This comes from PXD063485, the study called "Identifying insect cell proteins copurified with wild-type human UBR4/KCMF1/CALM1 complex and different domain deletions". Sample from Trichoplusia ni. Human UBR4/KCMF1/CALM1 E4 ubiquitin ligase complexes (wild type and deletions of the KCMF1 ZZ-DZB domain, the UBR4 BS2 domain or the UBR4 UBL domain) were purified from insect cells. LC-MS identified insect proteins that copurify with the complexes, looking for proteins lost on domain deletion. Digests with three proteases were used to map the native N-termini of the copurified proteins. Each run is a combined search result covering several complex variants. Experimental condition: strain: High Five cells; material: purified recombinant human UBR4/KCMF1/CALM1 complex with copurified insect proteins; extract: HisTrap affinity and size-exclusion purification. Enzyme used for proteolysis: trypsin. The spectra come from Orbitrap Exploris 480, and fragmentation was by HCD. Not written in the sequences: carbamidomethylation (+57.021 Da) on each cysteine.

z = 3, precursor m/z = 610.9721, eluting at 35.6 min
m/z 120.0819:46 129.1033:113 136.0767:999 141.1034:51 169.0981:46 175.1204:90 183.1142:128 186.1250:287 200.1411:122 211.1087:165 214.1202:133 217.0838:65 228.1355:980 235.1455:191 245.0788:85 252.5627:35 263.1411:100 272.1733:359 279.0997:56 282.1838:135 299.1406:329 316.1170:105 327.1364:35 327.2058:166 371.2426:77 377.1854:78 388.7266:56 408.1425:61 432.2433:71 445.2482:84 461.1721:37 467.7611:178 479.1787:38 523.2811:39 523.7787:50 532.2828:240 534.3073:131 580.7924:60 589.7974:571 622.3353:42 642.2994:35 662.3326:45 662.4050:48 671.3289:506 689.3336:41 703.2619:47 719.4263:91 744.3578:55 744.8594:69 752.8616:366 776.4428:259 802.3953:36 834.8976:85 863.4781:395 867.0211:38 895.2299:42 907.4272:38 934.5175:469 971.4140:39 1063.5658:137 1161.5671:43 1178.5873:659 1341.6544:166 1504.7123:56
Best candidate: INVYYN(+0.98)EASGGKYVPR, near certain, 99%
Explained intensity: 88%; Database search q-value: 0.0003
Identified fragments:
m/z 120.0819:46[?] 129.1033:113[?] 136.0767:999[immonium Y] 141.1034:51[?] 169.0981:46[?] 175.1204:90[y1] 183.1142:128[?] 186.1250:287[y3++] 200.1411:122[a2] 211.1087:165[b2-NH3] 214.1202:133[int(NV)] 217.0838:65[int(N(+0.98)E-CO)] 228.1355:980[b2] 235.1455:191[int(VY-CO)] 245.0788:85[int(N(+0.98)E)] 252.5627:35[?] 263.1411:100[int(VY)] 272.1733:359[y2] 279.0997:56[int(YN(+0.98))] 282.1838:135[?] 299.1406:329[int(YY-CO)] 316.1170:105[int(N(+0.98)EA)] 327.1364:35[int(YY)] 327.2058:166[b3] 371.2426:77[y3] 377.1854:78[int(NVY)] 388.7266:56[y7++] 408.1425:61[int(YN(+0.98)E)] 432.2433:71[y8++] 445.2482:84[?] 461.1721:37[?] 467.7611:178[y9++] 479.1787:38[int(YN(+0.98)EA)] 523.2811:39[y10-H2O++] 523.7787:50[y10-H2O++ M+1] 532.2828:240[y10++] 534.3073:131[y4] 580.7924:60[y11-H2O++] 589.7974:571[y11++] 622.3353:42[?] 642.2994:35[?] 662.3326:45[?] 662.4050:48[y5] 671.3289:506[y12++] 689.3336:41[?] 703.2619:47[?] 719.4263:91[y6] 744.3578:55[?] 744.8594:69[?] 752.8616:366[y13++] 776.4428:259[y7] 802.3953:36[y14++] 834.8976:85[?] 863.4781:395[y8] 867.0211:38[?] 895.2299:42[?] 907.4272:38[?] 934.5175:469[y9] 971.4140:39[?] 1063.5658:137[y10] 1161.5671:43[y11-NH3] 1178.5873:659[y11] 1341.6544:166[y12] 1504.7123:56[y13]